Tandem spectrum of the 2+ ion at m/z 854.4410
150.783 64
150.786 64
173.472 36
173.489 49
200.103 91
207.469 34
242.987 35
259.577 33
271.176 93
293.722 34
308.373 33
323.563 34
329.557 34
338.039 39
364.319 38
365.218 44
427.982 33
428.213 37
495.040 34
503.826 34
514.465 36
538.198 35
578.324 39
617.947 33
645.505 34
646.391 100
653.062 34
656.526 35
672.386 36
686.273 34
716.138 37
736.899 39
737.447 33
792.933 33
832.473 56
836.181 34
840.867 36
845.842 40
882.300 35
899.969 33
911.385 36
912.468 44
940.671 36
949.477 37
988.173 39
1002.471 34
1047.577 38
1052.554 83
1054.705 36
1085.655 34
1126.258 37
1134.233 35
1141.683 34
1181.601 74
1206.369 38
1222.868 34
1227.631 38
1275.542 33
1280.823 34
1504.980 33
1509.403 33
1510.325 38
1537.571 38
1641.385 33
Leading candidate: AAGVEVEGYWPALFAK
Reliability: 0.90
Calculated monoisotopic mass: 1706.8668 Da
Precursor mass error: +0.4 ppm
Intensity explained: 18%
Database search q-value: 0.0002
Protein's organism: Chlamydomonas reinhardtii
Observed mass: 1706.867 Da
Order taken from the database: A1-G3, V4-E5, G8-Y9, P11-L13, F14-K16
Interpreted peaks: 365.218: y3, 646.391: y6, 832.473: y7, 1052.554: y9, 1181.601: y10, 200.103: b3, 428.213: b5

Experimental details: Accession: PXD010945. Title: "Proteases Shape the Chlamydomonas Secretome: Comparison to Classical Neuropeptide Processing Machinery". Organism: Chlamydomonas reinhardtii. Sample details: material: soluble secretome of mating gametes; extract: SDS-PAGE gel slice, tryptic digest. The protein sample was treated with trypsin for digestion. The peptides were measured on Orbitrap Fusion.